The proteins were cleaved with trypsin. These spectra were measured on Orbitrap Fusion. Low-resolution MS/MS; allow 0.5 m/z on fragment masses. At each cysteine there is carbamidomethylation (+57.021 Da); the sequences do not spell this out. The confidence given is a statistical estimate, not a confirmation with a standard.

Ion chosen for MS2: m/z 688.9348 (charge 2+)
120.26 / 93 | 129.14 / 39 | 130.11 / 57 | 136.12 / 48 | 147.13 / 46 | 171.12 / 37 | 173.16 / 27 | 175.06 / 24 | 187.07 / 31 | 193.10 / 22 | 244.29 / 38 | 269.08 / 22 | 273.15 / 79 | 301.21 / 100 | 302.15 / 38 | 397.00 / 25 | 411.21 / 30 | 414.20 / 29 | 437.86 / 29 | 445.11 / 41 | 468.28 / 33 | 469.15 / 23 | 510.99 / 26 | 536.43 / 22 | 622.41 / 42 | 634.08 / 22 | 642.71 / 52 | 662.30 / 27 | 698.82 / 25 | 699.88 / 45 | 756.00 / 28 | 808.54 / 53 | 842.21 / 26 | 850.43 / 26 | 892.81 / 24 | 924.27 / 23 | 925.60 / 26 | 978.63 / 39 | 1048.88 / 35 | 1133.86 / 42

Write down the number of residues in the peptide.
A total of 13 residues.

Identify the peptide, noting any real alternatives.
ERIPVLLAALGPK (98%)

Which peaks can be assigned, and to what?
147.13 is y1 +K | 244.29 is y2 +P | 301.21 is y3 +G | 414.20 is y4 +L | 978.63 is y10 | 411.21 is b7(2+) | 892.81 is b8 +A | 1133.86 is b11 +ALG | 129.14 is y1-18 | 269.08 is b2-17 | 468.28 is a4 or y5-17

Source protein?
Luciferase-like oxidoreductase (MSMEI_6425, I7GFZ2), residues 162 to 174.